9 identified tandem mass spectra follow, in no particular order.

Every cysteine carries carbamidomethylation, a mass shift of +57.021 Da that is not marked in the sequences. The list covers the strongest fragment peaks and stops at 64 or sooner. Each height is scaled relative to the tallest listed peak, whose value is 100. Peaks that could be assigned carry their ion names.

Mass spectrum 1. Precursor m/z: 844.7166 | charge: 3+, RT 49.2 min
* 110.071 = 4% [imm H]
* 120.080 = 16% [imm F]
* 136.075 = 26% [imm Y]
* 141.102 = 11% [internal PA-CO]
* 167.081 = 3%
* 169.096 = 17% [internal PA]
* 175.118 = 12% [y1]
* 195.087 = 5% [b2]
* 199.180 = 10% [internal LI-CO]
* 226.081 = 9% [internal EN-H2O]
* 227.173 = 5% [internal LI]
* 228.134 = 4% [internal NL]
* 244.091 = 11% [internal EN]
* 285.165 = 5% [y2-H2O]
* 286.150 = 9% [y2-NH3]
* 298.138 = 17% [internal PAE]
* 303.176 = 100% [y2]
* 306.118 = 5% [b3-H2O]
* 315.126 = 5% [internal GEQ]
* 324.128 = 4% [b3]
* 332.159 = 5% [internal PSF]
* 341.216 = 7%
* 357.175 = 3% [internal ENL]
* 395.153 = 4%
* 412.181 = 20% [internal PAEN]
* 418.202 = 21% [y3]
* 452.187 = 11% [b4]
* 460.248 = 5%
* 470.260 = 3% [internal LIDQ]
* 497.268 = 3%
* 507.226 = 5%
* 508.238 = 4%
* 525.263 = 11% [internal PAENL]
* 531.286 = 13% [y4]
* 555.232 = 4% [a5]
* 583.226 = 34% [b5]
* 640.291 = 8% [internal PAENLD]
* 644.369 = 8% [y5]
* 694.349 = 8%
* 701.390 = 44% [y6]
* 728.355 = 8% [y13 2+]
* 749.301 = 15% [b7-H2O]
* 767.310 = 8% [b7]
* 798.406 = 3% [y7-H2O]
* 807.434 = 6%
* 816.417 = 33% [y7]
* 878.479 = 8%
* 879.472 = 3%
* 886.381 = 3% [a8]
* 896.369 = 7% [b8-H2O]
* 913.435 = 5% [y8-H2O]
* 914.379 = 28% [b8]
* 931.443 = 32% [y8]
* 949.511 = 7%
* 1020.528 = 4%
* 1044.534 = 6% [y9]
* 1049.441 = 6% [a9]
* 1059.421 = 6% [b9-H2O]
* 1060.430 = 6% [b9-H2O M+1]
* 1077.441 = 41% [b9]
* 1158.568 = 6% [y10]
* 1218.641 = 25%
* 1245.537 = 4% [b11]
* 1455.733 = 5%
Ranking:
#1 HGEQMPSFYPAENLDN[Deamidated]GLIDQR [0.99]
PTMs: deamidation on N16
Explained intensity: 87%
Measured neutral mass: 2531.128 Da

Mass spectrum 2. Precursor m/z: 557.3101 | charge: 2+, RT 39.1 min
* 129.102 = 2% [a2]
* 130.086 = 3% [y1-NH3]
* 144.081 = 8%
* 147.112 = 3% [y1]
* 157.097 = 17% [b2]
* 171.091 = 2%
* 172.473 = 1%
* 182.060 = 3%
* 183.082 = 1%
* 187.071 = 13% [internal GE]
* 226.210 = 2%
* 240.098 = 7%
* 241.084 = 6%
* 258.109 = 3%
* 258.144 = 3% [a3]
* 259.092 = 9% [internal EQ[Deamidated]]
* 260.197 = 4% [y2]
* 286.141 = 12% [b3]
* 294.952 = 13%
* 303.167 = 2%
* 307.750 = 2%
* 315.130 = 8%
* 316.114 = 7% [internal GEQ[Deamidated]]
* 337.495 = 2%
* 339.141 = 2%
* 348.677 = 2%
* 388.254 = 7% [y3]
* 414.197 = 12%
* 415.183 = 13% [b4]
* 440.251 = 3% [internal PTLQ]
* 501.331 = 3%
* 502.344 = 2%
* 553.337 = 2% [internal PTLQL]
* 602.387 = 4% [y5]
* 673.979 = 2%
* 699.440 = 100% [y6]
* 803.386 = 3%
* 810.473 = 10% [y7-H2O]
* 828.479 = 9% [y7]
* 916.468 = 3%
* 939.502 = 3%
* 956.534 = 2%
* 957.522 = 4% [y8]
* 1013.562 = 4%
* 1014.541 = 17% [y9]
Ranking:
#1 VGEQ[Deamidated]PTLQLK [0.99]
PTMs: deamidation on Q4
Explained intensity: 71%
Measured neutral mass: 1112.606 Da

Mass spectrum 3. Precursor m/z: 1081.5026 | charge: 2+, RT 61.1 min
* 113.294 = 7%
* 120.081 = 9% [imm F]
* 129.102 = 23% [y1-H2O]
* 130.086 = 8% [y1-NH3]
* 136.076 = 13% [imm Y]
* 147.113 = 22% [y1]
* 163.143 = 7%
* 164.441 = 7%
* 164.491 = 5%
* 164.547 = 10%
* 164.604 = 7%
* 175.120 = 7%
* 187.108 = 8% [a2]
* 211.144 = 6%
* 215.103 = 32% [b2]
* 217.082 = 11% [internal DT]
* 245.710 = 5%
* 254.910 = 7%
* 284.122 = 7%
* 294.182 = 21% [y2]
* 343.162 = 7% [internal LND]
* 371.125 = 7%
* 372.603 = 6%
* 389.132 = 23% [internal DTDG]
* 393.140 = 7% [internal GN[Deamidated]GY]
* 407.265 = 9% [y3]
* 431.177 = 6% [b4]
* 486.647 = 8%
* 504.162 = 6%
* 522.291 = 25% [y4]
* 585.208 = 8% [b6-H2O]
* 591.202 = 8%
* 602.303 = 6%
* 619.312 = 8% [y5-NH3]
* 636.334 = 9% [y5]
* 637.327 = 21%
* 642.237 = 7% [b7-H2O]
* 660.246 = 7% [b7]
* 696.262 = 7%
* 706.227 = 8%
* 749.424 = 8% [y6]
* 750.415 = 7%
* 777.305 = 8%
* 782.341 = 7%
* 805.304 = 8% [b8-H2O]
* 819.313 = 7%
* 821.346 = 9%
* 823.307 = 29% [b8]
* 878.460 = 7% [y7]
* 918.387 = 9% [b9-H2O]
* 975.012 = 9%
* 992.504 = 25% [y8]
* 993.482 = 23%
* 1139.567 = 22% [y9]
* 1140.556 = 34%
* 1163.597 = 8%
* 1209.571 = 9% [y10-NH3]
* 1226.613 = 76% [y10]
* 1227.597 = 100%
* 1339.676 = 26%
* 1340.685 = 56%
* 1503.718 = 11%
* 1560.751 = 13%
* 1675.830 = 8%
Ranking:
#1 VDTDGN[Deamidated]GYISFNELNDLFK [0.85]
#2 VDTDGNGYISFN[Deamidated]ELNDLFK [0.15]
PTMs: deamidation on N6
Explained intensity: 49%
Measured neutral mass: 2160.991 Da

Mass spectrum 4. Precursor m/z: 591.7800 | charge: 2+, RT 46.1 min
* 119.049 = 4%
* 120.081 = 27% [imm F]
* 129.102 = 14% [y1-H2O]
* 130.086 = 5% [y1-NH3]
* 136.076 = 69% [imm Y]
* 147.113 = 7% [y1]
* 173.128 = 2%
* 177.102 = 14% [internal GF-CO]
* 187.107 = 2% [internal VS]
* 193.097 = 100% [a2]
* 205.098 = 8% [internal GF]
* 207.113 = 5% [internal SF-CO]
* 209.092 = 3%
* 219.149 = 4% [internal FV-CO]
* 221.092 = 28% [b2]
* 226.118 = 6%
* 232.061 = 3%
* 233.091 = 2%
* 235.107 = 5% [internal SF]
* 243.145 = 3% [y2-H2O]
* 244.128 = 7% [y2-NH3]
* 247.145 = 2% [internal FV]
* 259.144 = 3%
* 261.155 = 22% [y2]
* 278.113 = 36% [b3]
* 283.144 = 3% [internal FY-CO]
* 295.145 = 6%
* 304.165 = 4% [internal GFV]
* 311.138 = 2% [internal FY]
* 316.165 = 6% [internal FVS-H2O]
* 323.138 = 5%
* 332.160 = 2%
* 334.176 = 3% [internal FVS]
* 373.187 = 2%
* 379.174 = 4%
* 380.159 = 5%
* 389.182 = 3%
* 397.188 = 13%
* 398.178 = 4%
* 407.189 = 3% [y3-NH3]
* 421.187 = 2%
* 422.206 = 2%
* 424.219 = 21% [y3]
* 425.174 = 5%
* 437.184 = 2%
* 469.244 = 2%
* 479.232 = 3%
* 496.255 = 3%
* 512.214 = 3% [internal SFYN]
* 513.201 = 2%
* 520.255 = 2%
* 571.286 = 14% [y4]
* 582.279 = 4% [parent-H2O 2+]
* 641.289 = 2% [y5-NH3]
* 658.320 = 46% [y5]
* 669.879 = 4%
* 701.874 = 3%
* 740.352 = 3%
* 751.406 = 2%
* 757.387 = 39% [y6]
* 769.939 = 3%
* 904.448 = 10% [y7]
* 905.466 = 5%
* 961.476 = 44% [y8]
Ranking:
#1 GYGFVSFYNK picked at isotope +1 [0.90]
PTMs: none
Explained intensity: 84%
Measured neutral mass: 1181.545 Da (M+1 peak)

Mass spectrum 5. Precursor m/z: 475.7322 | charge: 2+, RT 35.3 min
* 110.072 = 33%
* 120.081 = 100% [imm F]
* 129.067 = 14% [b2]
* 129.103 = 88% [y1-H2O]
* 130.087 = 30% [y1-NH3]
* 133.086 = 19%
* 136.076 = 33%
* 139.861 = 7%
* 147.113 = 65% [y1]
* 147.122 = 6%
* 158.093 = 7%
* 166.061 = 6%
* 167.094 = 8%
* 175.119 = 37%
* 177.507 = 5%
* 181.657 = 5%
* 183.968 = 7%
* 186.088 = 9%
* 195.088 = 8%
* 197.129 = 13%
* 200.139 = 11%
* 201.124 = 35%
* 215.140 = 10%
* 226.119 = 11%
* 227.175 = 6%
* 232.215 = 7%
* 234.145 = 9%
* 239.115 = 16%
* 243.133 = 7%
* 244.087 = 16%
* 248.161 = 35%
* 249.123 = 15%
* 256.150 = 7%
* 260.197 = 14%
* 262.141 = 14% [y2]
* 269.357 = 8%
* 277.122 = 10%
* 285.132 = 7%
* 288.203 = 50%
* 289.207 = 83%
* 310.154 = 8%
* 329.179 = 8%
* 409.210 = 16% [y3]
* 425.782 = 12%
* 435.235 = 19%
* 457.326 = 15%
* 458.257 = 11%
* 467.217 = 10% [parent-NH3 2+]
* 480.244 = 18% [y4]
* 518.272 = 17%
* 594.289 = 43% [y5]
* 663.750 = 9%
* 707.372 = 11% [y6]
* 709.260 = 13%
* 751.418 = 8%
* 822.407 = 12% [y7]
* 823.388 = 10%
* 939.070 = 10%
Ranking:
#1 GAN[Deamidated]INAFDK [0.99]
PTMs: deamidation on N3
Explained intensity: 38%
Measured neutral mass: 949.450 Da

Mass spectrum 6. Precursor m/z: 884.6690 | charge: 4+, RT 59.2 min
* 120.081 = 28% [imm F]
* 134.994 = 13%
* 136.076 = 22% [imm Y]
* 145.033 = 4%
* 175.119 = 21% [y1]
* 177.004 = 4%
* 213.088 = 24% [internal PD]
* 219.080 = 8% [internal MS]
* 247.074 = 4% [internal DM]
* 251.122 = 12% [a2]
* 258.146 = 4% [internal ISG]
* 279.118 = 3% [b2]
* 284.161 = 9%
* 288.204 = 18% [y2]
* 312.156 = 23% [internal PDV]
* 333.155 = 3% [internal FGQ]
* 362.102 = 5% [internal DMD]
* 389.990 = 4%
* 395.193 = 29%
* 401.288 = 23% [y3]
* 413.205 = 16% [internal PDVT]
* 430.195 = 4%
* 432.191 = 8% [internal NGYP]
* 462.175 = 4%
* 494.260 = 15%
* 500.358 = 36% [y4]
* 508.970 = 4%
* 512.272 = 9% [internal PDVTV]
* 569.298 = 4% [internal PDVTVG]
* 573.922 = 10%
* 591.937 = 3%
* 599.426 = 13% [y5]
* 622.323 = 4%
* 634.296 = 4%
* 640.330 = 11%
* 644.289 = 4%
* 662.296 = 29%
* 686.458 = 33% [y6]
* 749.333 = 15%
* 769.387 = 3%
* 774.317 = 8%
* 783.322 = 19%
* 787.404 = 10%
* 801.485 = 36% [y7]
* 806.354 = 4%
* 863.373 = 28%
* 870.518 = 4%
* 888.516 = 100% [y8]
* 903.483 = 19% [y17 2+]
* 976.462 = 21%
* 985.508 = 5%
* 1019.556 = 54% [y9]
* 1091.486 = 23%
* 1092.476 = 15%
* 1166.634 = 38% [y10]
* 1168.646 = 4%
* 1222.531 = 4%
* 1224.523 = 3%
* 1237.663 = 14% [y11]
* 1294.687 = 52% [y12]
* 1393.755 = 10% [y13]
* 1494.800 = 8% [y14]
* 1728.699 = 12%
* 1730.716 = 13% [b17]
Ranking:
#1 MFGQSISGGIDMDGNGYPDVTVGAFMSDSVVLLR [0.99]
PTMs: none
Explained intensity: 66%
Measured neutral mass: 3534.647 Da

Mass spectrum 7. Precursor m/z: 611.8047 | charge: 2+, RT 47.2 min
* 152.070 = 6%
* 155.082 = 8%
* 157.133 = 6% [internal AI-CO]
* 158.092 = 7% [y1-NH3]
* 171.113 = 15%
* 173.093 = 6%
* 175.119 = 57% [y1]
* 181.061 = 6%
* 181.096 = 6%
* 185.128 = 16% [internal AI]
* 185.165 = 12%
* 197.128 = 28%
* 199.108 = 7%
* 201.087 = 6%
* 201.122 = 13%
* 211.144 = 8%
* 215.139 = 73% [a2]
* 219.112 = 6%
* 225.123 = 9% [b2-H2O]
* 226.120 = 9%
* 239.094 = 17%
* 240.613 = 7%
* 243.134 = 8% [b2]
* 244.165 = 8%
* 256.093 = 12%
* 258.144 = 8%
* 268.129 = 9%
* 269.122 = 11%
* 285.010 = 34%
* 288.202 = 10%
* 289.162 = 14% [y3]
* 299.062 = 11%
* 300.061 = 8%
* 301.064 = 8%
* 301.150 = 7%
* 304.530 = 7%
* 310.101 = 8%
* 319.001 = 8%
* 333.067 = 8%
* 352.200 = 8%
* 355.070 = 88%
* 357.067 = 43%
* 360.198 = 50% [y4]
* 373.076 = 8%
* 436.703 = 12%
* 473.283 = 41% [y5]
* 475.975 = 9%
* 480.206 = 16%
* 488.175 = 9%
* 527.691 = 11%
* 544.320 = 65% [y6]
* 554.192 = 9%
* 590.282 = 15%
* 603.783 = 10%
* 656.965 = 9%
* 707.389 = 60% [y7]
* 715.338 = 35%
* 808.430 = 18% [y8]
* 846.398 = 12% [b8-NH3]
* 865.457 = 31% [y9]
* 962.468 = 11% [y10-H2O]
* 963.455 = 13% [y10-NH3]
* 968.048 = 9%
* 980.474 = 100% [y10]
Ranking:
#1 ELN[Deamidated]GTYAIAGGR [0.99]
PTMs: deamidation on N3
Explained intensity: 49%
Measured neutral mass: 1221.595 Da

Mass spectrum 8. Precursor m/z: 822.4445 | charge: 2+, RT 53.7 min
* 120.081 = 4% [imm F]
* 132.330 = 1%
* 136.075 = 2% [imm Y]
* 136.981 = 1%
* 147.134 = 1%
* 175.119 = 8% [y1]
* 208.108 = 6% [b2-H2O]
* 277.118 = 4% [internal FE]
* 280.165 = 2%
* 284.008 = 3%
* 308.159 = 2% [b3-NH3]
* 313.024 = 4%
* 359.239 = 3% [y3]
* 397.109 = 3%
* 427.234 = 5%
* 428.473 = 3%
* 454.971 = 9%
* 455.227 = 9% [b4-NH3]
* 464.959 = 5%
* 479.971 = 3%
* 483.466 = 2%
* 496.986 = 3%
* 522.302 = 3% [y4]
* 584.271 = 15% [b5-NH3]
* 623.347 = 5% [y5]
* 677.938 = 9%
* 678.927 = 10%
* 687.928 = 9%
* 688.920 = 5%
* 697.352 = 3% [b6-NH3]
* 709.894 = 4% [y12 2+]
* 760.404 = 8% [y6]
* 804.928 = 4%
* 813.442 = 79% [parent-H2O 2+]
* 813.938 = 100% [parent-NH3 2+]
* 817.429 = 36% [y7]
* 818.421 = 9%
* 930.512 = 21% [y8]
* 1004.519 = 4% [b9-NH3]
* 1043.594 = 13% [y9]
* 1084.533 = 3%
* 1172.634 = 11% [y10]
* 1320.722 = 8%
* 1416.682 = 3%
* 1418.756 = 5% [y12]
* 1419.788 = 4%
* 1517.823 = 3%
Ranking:
#1 QPVFELLGHTYAIR [0.99]
PTMs: none
Explained intensity: 75%
Measured neutral mass: 1642.874 Da

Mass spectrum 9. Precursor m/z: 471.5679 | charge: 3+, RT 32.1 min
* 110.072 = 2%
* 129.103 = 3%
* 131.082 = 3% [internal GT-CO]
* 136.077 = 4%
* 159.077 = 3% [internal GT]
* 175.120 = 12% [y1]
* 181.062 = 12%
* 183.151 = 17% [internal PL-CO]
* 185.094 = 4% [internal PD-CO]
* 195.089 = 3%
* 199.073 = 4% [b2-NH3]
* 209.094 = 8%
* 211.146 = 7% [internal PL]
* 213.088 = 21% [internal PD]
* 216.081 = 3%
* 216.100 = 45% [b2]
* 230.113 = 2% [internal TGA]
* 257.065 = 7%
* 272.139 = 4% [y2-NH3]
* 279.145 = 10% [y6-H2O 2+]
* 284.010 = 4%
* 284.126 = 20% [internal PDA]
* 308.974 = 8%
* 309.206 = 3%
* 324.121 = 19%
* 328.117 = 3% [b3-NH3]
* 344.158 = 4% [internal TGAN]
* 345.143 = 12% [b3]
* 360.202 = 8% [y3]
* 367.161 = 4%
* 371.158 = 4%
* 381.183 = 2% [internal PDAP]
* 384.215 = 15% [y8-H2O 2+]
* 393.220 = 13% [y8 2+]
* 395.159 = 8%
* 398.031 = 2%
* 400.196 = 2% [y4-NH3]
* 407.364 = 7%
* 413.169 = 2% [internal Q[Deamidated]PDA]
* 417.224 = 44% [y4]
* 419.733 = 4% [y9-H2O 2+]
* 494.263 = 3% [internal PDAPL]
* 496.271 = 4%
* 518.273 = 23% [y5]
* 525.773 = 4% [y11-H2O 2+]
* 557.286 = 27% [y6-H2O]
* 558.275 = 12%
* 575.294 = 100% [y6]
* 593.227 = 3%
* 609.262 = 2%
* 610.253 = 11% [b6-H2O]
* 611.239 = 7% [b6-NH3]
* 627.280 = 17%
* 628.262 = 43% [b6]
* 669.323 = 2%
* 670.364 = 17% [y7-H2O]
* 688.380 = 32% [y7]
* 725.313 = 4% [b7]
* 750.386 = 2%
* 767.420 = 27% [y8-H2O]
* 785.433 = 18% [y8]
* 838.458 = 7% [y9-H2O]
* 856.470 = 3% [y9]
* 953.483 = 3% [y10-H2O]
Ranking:
#1 SQQ[Deamidated]PDAPLGTGANR [0.98]
PTMs: deamidation on Q3
Explained intensity: 80%
Measured neutral mass: 1411.682 Da

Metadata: This one is from Homo sapiens. Proteins were subjected to digestion with trypsin. The experiment used HCD for fragmentation.